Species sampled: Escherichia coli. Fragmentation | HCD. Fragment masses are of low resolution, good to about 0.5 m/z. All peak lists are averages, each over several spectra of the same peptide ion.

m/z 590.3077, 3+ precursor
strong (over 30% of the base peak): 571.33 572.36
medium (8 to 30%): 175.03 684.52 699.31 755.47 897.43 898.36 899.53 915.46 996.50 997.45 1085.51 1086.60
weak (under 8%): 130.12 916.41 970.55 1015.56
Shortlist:
1. TVVHMMESVALPGGGGVK: 0.90
Protein: Peptidoglycan D,D-transpeptidase FtsI (ftsI, P0AD68) | Residues: 466-483 | Residues the ladder does not order: T1-M6, E7-S8, P12-K18
Ion assignments:
m/z 130.12: y1-NH3
m/z 571.33: y7
m/z 572.36: y7 isotope
m/z 684.52: y8
m/z 699.31: b6
m/z 755.47: y9
m/z 897.43: b8-H2O
m/z 898.36: b8-H2O isotope
m/z 915.46: b8
m/z 916.41: b8 isotope
m/z 996.50: b9-H2O
m/z 997.45: b9-H2O isotope
m/z 1085.51: b10
m/z 1086.60: b10 isotope